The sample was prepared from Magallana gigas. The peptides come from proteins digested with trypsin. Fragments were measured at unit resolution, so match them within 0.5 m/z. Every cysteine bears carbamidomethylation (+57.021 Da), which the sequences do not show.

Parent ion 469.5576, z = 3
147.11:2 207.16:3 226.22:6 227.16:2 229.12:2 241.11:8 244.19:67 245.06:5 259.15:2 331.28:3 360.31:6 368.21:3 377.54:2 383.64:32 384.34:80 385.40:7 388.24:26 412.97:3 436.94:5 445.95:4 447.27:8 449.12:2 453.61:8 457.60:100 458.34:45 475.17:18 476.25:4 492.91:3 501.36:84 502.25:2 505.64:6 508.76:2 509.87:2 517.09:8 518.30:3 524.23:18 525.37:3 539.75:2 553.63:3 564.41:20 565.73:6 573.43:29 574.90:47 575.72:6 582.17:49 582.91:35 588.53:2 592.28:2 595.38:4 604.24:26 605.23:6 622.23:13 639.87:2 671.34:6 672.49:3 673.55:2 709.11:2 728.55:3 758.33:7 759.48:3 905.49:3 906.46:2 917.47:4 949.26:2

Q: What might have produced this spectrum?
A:
  EEFSFGHTLDPK (0.99)

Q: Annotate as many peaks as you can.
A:
147.11,y1
226.22,y2-H2O
241.11,b2-H2O
244.19,y2
259.15,b2
383.64,y10^3+
384.34,y7^2+
388.24,b3-H2O
457.60,y8^2+
475.17,b4-H2O
476.25,b4-H2O isotope
501.36,y9^2+
573.43,y5 or b10-H2O^2+
574.90,y10^2+
582.17,b10^2+
622.23,b5-H2O or b11-H2O^2+

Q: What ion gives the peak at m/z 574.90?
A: mz=574.90; ion=y10^2+; description=the last 10 residues (FSFGHTLDPK), charge 2+